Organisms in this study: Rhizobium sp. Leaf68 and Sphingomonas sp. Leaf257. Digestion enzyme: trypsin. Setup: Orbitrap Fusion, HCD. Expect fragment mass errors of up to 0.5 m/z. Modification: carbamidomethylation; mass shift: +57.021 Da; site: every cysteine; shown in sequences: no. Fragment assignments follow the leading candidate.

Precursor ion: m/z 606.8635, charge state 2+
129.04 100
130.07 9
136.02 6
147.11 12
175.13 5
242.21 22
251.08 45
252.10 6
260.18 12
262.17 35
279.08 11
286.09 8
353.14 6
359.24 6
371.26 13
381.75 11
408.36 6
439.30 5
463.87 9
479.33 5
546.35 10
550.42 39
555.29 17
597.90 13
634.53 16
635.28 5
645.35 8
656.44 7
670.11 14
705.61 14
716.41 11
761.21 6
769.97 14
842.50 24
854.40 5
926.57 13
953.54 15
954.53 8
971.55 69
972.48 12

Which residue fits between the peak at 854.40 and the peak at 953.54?
The match is valine (V): gap 99.14, residue mass 99.07.

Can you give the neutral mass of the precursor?
Neutral mass: 1211.712 Da; formula: (m/z − 1.00728) × 2.

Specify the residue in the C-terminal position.
Lysine [K].

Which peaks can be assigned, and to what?
147.11: y1+ +K; 260.18: y2+ +L; 359.24: y3+ +V; 555.29: y5+ +PV; 656.44: y6+ +T; 842.50: y8+ +GE; 971.55: y9+ +E; 550.42: y10++ +K; 242.21: b2+ +LK; 371.26: b3+ +E; 854.40: b8+; 953.54: b9+ +V; 129.04: y1-H2O+; 353.14: b3-H2O+; 597.90: prec-H2O++; 972.48: y9+ iso1

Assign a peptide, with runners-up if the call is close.
1) LKEGETPVVLK, 0.99